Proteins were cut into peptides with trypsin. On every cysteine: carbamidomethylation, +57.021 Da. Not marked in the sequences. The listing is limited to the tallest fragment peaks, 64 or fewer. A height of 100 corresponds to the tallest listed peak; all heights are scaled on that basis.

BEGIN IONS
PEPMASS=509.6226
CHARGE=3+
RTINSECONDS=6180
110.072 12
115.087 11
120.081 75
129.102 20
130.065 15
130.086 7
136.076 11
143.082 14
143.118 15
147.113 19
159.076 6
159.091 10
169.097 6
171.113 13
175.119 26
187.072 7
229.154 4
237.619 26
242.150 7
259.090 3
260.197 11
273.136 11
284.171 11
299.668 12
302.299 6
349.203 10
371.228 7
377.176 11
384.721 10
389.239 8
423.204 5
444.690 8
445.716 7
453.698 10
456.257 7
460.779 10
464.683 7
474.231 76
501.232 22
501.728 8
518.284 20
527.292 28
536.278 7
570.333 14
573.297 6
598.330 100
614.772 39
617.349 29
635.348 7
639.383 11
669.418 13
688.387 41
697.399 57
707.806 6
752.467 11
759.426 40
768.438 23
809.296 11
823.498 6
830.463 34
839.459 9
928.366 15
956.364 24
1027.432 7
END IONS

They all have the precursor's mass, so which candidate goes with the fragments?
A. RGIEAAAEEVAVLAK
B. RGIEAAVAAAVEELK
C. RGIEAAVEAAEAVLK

The answer is B.

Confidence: firm
Matched peaks: 147.113 -> y1; 260.197 -> y2; 389.239 -> y3; 518.284 -> y4; 617.349 -> y5; 688.387 -> y6; 759.426 -> y7; 830.463 -> y8; 456.257 -> b4; 527.292 -> b5; 598.330 -> b6; 299.668 -> b6++; 697.399 -> b7; 349.203 -> b7++; 768.438 -> b8; 384.721 -> b8++; 129.102 -> y1-H2O; 130.086 -> y1-NH3; 371.228 -> y3-H2O; 570.333 -> a6; 115.087 -> AA-CO internal; 143.082 -> AA internal; 143.118 -> GI-CO internal; 171.113 -> GI internal; 242.150 -> AAV internal; 259.090 -> EE internal